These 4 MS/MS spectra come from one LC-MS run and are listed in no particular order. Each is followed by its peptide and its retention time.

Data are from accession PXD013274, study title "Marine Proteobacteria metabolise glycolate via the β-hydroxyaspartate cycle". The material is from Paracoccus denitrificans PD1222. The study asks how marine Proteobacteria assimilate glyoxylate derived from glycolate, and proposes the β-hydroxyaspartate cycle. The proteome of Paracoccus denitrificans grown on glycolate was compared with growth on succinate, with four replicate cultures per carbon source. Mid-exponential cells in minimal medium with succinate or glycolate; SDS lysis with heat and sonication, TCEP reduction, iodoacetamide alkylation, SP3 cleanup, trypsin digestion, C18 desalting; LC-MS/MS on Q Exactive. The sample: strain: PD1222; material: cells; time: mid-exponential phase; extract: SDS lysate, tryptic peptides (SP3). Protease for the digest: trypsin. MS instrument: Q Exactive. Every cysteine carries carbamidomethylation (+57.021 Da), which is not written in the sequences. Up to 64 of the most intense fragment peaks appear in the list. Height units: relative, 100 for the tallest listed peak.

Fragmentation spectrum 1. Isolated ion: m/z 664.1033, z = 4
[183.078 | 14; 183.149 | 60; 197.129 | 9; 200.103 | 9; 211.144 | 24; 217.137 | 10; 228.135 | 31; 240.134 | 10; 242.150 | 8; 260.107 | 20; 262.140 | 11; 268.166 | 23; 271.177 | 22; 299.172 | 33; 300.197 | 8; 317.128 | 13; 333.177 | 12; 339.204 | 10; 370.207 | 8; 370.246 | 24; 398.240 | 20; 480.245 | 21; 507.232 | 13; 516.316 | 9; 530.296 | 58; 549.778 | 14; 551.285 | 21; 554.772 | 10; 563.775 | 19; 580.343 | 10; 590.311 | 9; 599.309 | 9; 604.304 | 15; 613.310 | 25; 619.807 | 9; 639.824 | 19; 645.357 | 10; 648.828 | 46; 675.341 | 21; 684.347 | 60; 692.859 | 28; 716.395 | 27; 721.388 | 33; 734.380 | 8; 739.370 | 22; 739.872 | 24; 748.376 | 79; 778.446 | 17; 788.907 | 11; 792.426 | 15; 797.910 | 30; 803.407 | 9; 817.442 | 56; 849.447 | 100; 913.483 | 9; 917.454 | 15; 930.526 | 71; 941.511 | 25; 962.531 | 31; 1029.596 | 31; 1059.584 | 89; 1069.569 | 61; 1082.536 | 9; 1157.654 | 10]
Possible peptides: {"EKHFYGGHGIVAAQVPLGAGLAFADK": "99%"}
Peak annotations:
262.140	y2
333.177	y3
480.245	y4
551.285	y5
721.388	y7
792.426	y8
849.447	y9
962.531	y10
1059.584	y11
530.296	y11++
507.232	b9++
563.775	b10++
613.310	b11++
648.828	b12++
684.347	b13++
748.376	b14++
797.910	b15++
240.134	b2-H2O
554.772	b10-H2O++
604.304	b11-H2O++
639.824	b12-H2O++
675.341	b13-H2O++
739.370	b14-H2O++
788.907	b15-H2O++
183.149	internal-PL-CO
197.129	internal-VP
200.103	internal-AQ
211.144	internal-PL
228.135	internal-QV
242.150	internal-VAA
268.166	internal-PLG
299.172	internal-AQV
339.204	internal-PLGA
370.207	internal-VAAQ
739.872	b14-H2O++ 13C
RT: 78.1 min

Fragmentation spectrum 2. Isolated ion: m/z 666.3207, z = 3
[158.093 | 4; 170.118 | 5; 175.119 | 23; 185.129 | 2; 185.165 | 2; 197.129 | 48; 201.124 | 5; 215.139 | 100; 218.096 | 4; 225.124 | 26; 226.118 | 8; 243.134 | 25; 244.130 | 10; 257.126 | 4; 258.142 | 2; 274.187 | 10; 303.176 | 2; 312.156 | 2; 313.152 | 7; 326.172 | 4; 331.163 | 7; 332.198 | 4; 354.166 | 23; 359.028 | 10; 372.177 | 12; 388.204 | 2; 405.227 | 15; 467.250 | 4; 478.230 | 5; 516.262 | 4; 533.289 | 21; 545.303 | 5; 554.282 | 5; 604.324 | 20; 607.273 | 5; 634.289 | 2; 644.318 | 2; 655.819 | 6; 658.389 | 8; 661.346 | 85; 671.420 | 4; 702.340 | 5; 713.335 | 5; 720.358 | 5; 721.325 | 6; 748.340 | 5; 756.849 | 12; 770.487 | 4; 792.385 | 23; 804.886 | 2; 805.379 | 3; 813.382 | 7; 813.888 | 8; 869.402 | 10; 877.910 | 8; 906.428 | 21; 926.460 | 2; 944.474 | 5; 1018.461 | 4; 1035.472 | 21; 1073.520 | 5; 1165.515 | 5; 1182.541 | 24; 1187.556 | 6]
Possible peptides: {"EIELSDKFENMGAQMVR": "99%"}
Peak annotations:
175.119	y1
274.187	y2
405.227	y3
533.289	y4
604.324	y5
661.346	y6
792.385	y7
906.428	y8
1035.472	y9
1182.541	y10
655.819	y11++
713.335	y12++
756.849	y13++
877.910	y15++
243.134	b2
372.177	b3
158.093	y1-NH3
388.204	y3-NH3
516.262	y4-NH3
644.318	y6-NH3
1165.515	y10-NH3
748.340	y13-NH3++
804.886	y14-NH3++
869.402	y15-NH3++
225.124	b2-H2O
354.166	b3-H2O
467.250	b4-H2O
554.282	b5-H2O
944.474	b8-H2O
1073.520	b9-H2O
1187.556	b10-H2O
215.139	a2
201.124	internal-LS
244.130	internal-DK
257.126	internal-GAQ
313.152	internal-SDK-H2O
331.163	internal-SDK
478.230	internal-SDKF
RT: 72.6 min

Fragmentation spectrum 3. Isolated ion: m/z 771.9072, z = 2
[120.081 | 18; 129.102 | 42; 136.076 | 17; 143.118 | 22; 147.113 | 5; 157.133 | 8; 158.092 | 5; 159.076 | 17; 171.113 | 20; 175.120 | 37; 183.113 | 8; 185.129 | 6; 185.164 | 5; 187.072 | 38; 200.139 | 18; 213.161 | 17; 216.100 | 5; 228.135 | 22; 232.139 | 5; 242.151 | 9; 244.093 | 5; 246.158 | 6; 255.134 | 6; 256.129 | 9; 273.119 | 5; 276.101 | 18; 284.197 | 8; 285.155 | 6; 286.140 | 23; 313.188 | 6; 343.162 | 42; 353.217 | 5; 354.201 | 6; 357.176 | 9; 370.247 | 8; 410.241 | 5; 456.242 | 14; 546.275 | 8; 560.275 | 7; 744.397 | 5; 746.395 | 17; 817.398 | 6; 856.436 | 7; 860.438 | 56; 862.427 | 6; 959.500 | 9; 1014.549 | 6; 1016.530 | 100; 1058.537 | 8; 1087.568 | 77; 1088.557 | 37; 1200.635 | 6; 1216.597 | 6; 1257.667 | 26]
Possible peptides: {"DAVGLAGVNSINWAR": "99%"}
Peak annotations:
175.120	y1
246.158	y2
546.275	y4
746.395	y6
860.438	y7
959.500	y8
1016.530	y9
1087.568	y10
1200.635	y11
1257.667	y12
187.072	b2
286.140	b3
343.162	b4
456.242	b5
158.092	y1-NH3
159.076	a2
143.118	internal-AV-CO
157.133	internal-LA-CO
171.113	internal-AV
185.129	internal-LA
200.139	internal-IN-CO
228.135	internal-IN
242.151	internal-GLA
RT: 82.9 min

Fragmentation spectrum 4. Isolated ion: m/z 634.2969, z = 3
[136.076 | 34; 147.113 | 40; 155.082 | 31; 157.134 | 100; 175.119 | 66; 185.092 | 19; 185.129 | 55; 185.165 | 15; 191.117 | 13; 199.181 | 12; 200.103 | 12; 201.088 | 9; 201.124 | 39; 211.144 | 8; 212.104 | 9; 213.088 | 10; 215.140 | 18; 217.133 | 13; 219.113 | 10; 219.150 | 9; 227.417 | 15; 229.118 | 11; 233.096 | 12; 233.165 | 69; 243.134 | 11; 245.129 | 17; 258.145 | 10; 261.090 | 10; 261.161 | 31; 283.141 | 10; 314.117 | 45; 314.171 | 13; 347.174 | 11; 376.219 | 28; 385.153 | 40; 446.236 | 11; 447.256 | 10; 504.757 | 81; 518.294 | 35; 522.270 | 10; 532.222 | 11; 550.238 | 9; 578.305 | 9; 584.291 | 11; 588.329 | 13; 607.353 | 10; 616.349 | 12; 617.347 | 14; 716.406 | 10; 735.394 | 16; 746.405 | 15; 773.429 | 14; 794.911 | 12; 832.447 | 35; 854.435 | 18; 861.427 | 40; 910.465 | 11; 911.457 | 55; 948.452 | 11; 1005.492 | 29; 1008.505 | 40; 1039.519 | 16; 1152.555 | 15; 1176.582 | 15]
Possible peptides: {"EMAAFAQFGSDLDAATQK": "99%"}
Peak annotations:
147.113	y1
376.219	y3
447.256	y4
518.294	y5
746.405	y7
861.427	y8
1005.492	y10
1152.555	y11
261.090	b2
550.238	b5
258.145	y2-NH3
314.117	b3-H2O
385.153	b4-H2O
532.222	b5-H2O
233.096	a2
347.174	internal-FAQ
RT: 98.3 min